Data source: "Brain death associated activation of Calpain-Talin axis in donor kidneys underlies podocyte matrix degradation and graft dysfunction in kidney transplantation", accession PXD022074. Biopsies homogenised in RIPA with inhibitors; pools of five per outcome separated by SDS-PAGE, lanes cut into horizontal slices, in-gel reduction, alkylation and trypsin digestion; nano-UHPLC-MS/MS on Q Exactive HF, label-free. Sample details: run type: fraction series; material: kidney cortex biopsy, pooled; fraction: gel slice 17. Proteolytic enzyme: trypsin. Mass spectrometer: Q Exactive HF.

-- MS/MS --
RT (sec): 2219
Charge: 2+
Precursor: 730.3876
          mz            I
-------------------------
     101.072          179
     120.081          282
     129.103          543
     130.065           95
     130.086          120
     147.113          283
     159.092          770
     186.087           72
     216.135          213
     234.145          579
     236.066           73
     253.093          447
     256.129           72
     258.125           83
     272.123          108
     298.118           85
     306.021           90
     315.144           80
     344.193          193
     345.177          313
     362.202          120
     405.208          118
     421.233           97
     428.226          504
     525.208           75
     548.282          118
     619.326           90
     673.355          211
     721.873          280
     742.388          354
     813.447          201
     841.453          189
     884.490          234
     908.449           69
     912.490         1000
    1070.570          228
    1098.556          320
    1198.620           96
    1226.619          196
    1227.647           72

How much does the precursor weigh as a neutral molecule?
1458.761 Da, which is the difference m/z − 1.00728 multiplied by 2.

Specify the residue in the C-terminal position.
The residue is lysine (K).

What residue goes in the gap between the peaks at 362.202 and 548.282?
Gap of 186.080 observed, consistent with residue mass 186.079 for tryptophan (W).

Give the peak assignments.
{"immonium Q": 101.07, "y_1-H2O": 129.10, "y_1-NH3": 130.09, "y_1": 147.11, "immonium W": 159.09, "y_2-H2O": 216.14, "y_2": 234.15, "int AW": 258.13, "int GVD": 272.12, "int WQ": 315.14, "y_3-H2O": 344.19, "y_3-NH3": 345.18, "y_3": 362.20, "b_8 2+": 421.23, "b_4": 428.23, "y_4": 548.28, "y_5": 619.33, "parent-NH3 2+": 721.87, "b_7": 742.39, "b_8": 841.45, "a_9": 884.49, "b_9": 912.49, "a_10": 1070.57, "b_10": 1098.56, "b_11": 1226.62}

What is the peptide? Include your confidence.
RGVDVSQVAWQSK 99%

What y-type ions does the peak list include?
y1, y2, y3, y4 and y5.

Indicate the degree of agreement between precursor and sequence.
The deviation from the calculated m/z of 730.3862 is +1.9 ppm.

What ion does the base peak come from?
The ion observed at m/z 912.490 is b_9. It represents the first 9 residues (RGVDVSQVA), charge 1+.

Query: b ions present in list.
b4, b7, b8, b9, b10 and b11.